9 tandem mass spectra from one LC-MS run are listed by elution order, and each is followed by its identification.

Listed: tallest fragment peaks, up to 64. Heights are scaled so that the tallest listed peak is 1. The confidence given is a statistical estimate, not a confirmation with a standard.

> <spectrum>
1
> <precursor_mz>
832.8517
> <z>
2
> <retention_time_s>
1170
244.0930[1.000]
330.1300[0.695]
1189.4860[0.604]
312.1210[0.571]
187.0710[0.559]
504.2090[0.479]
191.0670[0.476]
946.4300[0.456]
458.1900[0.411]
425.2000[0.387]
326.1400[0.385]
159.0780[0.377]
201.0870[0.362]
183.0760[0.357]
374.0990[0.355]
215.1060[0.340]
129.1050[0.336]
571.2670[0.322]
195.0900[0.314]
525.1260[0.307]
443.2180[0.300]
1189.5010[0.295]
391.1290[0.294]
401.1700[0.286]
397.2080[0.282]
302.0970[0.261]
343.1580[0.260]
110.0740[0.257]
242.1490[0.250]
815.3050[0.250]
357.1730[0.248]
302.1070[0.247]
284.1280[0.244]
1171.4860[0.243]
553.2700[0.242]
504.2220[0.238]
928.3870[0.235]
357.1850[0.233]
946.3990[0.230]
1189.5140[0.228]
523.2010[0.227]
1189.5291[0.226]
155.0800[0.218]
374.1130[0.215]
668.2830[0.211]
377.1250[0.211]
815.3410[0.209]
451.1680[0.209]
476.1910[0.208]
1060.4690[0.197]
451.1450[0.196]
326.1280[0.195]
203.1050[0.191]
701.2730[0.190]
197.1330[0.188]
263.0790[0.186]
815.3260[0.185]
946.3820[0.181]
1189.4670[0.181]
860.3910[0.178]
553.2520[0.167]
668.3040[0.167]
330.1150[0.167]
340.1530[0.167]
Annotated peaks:
ion	m/z
b2-H2O+	183.0760
y2+	191.0670
b2+	201.0870
y3-H2O+	244.0930
internal-DAD	302.0970
b3-H2O+	312.1210
b3+	330.1300
y4+	377.1250
internal-QDM[Oxidation]	391.1290
internal-VDAD	401.1700
b4-H2O+	425.2000
b4+	443.2180
y5-H2O+	458.1900
y5+	476.1910
internal-LQDM[Oxidation]	504.2090
b5-H2O+	553.2700
b5+	571.2670
b6-H2O+	668.2830
y7-H2O+	701.2730
b7-H2O+	815.3260
y8-NH3+	815.3410
b8+	946.4300
b9+	1060.4690
b10-H2O+	1171.4860
b10+	1189.5010
Possible sequences: {"EAELQDM[Oxidation]INEVDADG": "99%"}
Modifications: oxidation on M7 | Elemental formula: C66H105N17O31S | Calculated monoisotopic mass: 1663.6883 Da | Matched intensity: 47% | Bond coverage: 9 of 14 | Order taken from the database: E1-A2, D6-I8, D12-A13, D14-G15

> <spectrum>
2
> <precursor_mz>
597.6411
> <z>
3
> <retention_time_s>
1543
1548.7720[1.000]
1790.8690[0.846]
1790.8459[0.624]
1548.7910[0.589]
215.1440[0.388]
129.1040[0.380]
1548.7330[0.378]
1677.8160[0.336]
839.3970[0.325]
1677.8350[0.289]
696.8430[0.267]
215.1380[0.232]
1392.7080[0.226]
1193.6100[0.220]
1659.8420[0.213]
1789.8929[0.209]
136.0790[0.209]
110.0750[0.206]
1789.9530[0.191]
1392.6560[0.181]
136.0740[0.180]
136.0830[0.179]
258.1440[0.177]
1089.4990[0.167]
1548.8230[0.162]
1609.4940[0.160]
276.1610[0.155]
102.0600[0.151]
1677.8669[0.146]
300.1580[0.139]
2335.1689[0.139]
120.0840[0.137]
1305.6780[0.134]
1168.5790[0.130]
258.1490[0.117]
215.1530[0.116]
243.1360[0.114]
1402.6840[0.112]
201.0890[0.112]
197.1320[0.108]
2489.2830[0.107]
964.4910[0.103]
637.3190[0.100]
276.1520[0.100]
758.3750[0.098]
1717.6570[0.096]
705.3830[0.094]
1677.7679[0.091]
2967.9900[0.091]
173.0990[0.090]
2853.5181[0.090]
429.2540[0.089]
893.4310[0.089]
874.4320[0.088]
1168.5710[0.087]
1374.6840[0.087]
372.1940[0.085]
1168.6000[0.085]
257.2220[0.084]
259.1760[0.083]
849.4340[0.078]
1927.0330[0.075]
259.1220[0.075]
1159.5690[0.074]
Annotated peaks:
ion	m/z
a2+	215.1380
b2+	243.1360
y2-H2O+	258.1440
y2+	276.1520
b3+	300.1580
y11++	696.8430
b13++	758.3750
y9+	1168.6000
y10+	1305.6780
y11-H2O+	1374.6840
y11+	1392.7080
y13+	1548.7720
y14-H2O+	1659.8420
y14+	1677.8160
Possible sequences: {"LEGVSHFFRELAEEK": "98%"}
Modifications: none | Elemental formula: C81H123N21O25 | Calculated monoisotopic mass: 1789.8999 Da | Matched intensity: 26% | Bond coverage: 7 of 14 | Order taken from the database: F7-E13, E14-K15

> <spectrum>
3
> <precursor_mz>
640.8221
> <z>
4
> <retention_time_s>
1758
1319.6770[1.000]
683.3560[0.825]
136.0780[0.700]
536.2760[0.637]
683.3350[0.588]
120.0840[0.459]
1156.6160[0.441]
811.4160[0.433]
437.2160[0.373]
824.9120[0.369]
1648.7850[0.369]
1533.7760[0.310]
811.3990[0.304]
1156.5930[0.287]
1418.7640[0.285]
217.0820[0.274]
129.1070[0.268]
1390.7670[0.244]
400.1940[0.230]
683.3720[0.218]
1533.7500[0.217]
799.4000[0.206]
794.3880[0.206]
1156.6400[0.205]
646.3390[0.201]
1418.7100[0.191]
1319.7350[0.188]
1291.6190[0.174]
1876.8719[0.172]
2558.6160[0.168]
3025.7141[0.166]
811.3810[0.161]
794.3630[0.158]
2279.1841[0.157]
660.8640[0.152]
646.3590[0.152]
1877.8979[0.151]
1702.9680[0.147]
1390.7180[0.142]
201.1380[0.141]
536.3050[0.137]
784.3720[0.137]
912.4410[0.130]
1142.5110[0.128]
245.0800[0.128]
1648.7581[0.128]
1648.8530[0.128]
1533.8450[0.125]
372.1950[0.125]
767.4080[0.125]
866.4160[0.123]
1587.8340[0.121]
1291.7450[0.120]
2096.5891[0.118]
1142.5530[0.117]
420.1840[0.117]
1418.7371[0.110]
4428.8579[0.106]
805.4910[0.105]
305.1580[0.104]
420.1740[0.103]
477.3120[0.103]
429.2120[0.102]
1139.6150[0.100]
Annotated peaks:
ion	m/z
b3++	136.0780
internal-DT	217.0820
b4+	400.1940
y3-NH3+	420.1840
y3+	437.2160
y4+	536.2760
y5+	683.3560
b14++	767.4080
y6-NH3+	794.3880
y6+	811.4160
b15++	824.9120
b16-H2O++	866.4160
y7+	912.4410
b11-NH3+	1139.6150
y9+	1142.5110
b11+	1156.6160
b12+	1319.6770
b13+	1418.7640
b14+	1533.7760
b15+	1648.7850
b17+	1877.8979
Possible sequences: {"GRGEPRFISVGYVDDTQFVRFD": "99%"}
Modifications: none | Elemental formula: C115H170N32O35 | Calculated monoisotopic mass: 2559.2506 Da | Matched intensity: 49% | Bond coverage: 11 of 21 | Order taken from the database: G1-G3, P5-G11, R20-D22

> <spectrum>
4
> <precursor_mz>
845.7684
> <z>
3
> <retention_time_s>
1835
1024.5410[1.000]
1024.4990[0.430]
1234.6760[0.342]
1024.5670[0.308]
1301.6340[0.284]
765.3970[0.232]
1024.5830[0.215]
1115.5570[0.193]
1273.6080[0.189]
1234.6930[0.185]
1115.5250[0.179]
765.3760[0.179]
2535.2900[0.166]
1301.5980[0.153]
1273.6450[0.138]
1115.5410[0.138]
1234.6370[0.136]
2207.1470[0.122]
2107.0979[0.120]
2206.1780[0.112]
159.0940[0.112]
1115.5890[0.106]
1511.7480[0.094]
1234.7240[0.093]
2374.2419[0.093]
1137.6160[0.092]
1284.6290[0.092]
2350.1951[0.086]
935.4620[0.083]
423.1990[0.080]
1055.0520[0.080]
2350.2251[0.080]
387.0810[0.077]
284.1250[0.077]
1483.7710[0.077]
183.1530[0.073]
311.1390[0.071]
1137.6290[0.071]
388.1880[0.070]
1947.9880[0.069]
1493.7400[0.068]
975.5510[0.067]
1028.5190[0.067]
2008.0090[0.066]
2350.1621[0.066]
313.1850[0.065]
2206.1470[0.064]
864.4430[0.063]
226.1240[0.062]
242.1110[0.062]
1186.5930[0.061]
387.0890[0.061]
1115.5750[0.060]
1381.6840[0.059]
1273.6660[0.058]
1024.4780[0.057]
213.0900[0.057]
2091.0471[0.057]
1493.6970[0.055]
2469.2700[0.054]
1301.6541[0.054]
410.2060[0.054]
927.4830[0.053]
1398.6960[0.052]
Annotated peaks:
ion	m/z
imm(W)	159.0940
b3+	242.1110
internal-PGE	284.1250
b4-H2O+	311.1390
b5-H2O+	410.2060
y9+	927.4830
y10+	1024.5410
b11+	1115.5570
y11+	1137.6290
y12+	1234.6760
a12+	1273.6450
b12-NH3+	1284.6290
b12+	1301.6340
b13-NH3+	1381.6840
b13+	1398.6960
a14+	1483.7710
b14-H2O+	1493.7400
b14+	1511.7480
y19-NH3+	2091.0471
y20+	2207.1470
prec+	2535.2900
Possible sequences: {"SPGSVVFRNGNWPIPGERIPDVAA": "90%"}
Modifications: none | Elemental formula: C114H175N33O33 | Calculated monoisotopic mass: 2534.3030 Da | Matched intensity: 41% | Bond coverage: 7 of 23 | Order taken from the database: S1-G3, V5-N11, G16-A24

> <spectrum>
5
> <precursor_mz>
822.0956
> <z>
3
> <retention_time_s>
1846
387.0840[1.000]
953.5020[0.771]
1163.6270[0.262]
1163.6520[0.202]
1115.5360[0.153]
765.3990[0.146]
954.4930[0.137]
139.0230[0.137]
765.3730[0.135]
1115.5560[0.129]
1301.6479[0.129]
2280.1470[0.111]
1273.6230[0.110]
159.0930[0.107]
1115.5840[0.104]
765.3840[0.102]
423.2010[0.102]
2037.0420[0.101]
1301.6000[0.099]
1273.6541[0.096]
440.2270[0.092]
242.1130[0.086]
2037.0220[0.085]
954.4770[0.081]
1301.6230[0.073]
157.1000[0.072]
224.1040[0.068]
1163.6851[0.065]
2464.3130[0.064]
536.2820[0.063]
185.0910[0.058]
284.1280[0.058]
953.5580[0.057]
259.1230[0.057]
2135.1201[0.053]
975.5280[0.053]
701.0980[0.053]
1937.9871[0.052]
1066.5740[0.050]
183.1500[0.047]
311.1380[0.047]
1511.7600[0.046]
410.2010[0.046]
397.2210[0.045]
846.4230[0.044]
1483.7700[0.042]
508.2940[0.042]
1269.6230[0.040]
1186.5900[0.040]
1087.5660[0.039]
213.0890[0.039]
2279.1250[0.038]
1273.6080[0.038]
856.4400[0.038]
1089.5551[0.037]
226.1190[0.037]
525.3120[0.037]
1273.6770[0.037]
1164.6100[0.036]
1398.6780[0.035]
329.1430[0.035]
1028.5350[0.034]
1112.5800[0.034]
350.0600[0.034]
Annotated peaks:
ion	m/z
a2+	157.1000
imm(W)	159.0930
b2+	185.0910
b3-H2O+	224.1040
b3+	242.1130
b4-H2O+	311.1380
b4+	329.1430
internal-WPI	397.2210
b5-H2O+	410.2010
y8+	856.4400
y9+	953.5020
y10+	1066.5740
b11+	1115.5560
y11+	1163.6520
b12+	1301.6479
b13+	1398.6780
a14+	1483.7700
b14+	1511.7600
y17+	1937.9871
y18+	2037.0420
y21+	2280.1470
Possible sequences: {"SPGSVVFRNGNWPIPGERIPDVA": "90%"}
Modifications: none | Elemental formula: C111H170N32O32 | Calculated monoisotopic mass: 2463.2659 Da | Matched intensity: 36% | Bond coverage: 10 of 22 | Order taken from the database: S1-P2, F7-N11, G16-A23

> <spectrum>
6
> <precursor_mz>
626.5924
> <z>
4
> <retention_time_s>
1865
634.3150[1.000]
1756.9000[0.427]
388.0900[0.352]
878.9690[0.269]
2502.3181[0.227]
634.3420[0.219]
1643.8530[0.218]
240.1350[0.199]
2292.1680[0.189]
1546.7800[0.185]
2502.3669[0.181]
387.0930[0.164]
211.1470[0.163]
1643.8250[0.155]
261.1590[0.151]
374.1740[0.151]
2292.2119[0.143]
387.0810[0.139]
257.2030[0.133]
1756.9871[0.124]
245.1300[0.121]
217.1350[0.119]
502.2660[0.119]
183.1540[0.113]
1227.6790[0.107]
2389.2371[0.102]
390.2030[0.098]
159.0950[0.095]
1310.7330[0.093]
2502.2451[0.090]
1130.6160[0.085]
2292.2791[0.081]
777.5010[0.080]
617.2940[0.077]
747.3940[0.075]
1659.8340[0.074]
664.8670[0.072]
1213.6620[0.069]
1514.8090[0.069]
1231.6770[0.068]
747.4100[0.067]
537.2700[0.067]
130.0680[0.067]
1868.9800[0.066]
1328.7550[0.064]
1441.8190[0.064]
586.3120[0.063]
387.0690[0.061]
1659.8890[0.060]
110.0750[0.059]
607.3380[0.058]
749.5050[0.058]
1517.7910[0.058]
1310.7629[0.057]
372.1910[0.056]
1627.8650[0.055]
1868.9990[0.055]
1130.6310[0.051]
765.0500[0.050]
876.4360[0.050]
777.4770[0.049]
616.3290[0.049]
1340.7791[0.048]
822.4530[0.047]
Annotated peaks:
ion	m/z
b2+	211.1470
y2+	261.1590
y3-H2O+	372.1910
internal-PFE	374.1740
y3+	390.2030
internal-PFEK	502.2660
y4+	537.2700
b15+++	586.3120
y5-NH3+	617.2940
y5+	634.3150
y6+	747.4100
y7+	876.4360
b15++	878.9690
b12+	1340.7791
b13+	1441.8190
b14+	1627.8650
Possible sequences: {"IPPILRPSLHSETWEIPFEKN": "90%"}
Modifications: none | Elemental formula: C117H179N29O32 | Calculated monoisotopic mass: 2502.3271 Da | Matched intensity: 31% | Bond coverage: 9 of 20 | Order taken from the database: I1-P2, P3-E12, K20-N21

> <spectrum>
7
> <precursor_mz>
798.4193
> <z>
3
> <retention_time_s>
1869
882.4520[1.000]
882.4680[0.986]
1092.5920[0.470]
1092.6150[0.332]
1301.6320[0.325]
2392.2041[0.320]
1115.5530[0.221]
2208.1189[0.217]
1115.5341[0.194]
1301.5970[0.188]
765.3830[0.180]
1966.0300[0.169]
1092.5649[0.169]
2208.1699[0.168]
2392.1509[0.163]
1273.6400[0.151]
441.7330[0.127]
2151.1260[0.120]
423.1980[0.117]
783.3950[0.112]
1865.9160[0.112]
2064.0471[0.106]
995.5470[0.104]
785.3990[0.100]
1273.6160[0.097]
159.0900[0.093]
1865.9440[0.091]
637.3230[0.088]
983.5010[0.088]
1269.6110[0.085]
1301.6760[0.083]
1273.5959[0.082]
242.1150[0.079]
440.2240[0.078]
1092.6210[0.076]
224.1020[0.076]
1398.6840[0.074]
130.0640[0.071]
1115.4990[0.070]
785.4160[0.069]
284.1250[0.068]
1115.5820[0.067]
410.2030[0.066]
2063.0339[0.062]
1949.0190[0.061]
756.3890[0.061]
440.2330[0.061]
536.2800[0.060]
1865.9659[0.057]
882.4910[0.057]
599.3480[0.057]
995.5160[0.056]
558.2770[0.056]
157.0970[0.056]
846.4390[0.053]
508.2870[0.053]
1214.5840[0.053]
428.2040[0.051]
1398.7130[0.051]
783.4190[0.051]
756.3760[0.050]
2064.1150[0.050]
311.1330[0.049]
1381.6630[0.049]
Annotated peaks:
ion	m/z
a2+	157.0970
imm(W)	159.0900
b3-H2O+	224.1020
b3+	242.1150
internal-PGE	284.1250
b4-H2O+	311.1330
b5-H2O+	410.2030
b5+	428.2040
internal-PGER	440.2240
y8++	441.7330
b11++	558.2770
y5+	599.3480
b14++	756.3890
y7+	785.4160
y8+	882.4680
y17++	983.5010
y9+	995.5470
y10+	1092.6150
b11+	1115.5530
a12+	1273.6400
b12+	1301.6320
b13-NH3+	1381.6630
b13+	1398.6840
y17-NH3+	1949.0190
y17+	1966.0300
b19+	2064.0471
Possible sequences: {"SPGSVVFRNGNWPIPGERIPDV": "90%"}
Modifications: none | Elemental formula: C108H165N31O31 | Calculated monoisotopic mass: 2392.2288 Da | Matched intensity: 41% | Bond coverage: 9 of 21 | Order taken from the database: S1-G3, S4-V5, V6-N11, G16-E17, R18-I19, P20-V22

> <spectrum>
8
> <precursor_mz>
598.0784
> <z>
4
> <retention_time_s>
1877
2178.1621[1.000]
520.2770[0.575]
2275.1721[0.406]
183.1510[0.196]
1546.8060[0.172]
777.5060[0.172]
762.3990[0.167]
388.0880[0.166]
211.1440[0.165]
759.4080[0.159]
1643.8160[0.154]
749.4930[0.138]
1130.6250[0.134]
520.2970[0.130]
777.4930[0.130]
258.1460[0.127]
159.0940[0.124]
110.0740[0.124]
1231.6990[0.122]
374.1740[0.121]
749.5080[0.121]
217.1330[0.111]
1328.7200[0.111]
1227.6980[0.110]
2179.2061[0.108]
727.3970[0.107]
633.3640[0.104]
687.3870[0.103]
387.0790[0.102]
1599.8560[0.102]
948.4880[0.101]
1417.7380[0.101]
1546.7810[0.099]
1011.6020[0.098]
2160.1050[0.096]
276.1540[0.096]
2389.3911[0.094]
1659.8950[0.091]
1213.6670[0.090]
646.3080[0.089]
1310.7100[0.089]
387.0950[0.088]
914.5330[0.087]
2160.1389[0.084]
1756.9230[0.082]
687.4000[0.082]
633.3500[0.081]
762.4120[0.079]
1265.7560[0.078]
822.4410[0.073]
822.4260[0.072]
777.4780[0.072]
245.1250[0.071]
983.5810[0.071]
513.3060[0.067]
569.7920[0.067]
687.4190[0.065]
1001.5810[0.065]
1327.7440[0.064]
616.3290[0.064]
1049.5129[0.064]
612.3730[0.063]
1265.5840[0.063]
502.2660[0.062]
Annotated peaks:
ion	m/z
imm(H)	110.0740
imm(W)	159.0940
a2+	183.1510
b2+	211.1440
y2-H2O+	258.1460
y2+	276.1540
y4-H2O+	502.2660
y4+	520.2770
y5-NH3+	616.3290
y5+	633.3640
y19+++	759.4080
y6+	762.3990
y7+	948.4880
y8+	1049.5129
y10+	1265.5840
b15+	1756.9230
Possible sequences: {"IPPILRPSLHSETWEIPFEK": "90%"}
Modifications: none | Elemental formula: C113H173N27O30 | Calculated monoisotopic mass: 2388.2842 Da | Matched intensity: 27% | Bond coverage: 9 of 19 | Order taken from the database: P3-H10, S11-E12, P17-F18, E19-K20

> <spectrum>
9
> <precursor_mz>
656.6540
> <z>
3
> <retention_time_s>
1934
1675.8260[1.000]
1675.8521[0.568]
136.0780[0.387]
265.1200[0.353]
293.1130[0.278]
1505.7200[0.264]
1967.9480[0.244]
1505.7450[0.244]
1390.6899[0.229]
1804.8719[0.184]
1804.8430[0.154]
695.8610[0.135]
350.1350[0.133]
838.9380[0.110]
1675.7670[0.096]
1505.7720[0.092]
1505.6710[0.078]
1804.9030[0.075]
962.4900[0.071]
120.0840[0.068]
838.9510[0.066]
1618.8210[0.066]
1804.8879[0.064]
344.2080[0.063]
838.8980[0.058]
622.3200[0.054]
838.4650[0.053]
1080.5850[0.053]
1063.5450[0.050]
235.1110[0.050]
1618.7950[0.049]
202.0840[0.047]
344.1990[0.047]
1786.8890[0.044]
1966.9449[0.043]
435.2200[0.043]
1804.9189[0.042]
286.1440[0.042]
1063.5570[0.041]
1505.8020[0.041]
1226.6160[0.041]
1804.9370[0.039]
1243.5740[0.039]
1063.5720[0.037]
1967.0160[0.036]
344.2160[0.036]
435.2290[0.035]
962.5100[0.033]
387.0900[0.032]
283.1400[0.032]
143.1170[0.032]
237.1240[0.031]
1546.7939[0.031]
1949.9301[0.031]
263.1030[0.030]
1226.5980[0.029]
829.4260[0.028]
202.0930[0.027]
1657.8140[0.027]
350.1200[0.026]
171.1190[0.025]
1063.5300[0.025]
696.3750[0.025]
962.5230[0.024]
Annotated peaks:
ion	m/z
imm(Y)	136.0780
internal-DF	263.1030
a2+	265.1200
b2+	293.1130
b3+	350.1350
y10++	622.3200
y11++	695.8610
y14-H2O++	829.4260
y8-NH3+	962.5100
y9-NH3+	1063.5570
y9+	1080.5850
y10-NH3+	1226.6160
y11+	1390.6899
y12+	1505.7450
y13+	1618.8210
y14-H2O+	1657.8140
y14+	1675.8521
y15-H2O+	1786.8890
y15+	1804.8879
prec+	1967.9480
Possible sequences: {"YEGIDFYTSITRARFE": "90%"}
Modifications: none | Elemental formula: C90H130N22O28 | Calculated monoisotopic mass: 1966.9425 Da | Matched intensity: 47% | Bond coverage: 7 of 15 | Order taken from the database: T8-E16

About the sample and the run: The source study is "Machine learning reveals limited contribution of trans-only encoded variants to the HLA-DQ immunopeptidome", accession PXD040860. Derived from Homo sapiens. These peptides were analyzed without prior protease digestion. Data were collected on TripleTOF 5600.